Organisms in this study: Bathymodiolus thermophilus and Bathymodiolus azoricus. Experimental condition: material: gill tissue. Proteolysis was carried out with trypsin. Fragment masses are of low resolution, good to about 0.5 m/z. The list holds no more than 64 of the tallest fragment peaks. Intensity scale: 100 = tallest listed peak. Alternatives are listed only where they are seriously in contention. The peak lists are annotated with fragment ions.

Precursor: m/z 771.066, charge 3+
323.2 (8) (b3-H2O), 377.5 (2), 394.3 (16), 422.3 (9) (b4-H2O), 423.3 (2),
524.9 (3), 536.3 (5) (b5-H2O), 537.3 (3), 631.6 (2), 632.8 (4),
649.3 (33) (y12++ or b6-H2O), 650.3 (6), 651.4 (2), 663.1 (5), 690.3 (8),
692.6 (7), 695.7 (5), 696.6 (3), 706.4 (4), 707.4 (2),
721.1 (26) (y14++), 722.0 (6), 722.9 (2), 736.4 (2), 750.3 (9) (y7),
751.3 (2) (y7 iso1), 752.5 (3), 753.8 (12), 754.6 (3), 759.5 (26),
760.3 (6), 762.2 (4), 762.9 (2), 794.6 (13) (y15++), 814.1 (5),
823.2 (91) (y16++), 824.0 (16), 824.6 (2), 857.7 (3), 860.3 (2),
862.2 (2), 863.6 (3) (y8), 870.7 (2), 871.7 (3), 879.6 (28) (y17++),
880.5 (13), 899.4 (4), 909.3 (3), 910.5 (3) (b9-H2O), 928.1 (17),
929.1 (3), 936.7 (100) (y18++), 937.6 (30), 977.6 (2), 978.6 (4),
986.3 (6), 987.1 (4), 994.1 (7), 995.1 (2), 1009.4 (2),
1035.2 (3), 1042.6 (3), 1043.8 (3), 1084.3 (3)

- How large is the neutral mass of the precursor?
  Computed: 2310.176 Da. Method: (m/z − 1.00728) × 3.

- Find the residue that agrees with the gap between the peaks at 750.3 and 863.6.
  With a residue mass of 113.1, leucine or isoleucine (L/I) matches the gap of 113.3.

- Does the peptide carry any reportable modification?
  No modification to report.

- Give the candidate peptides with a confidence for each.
  EPNVNLGFGSTFGQLPHVVGNK (prob. 0.99)

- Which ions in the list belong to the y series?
  y7, y8, y14, y15, y16, y17 and y18.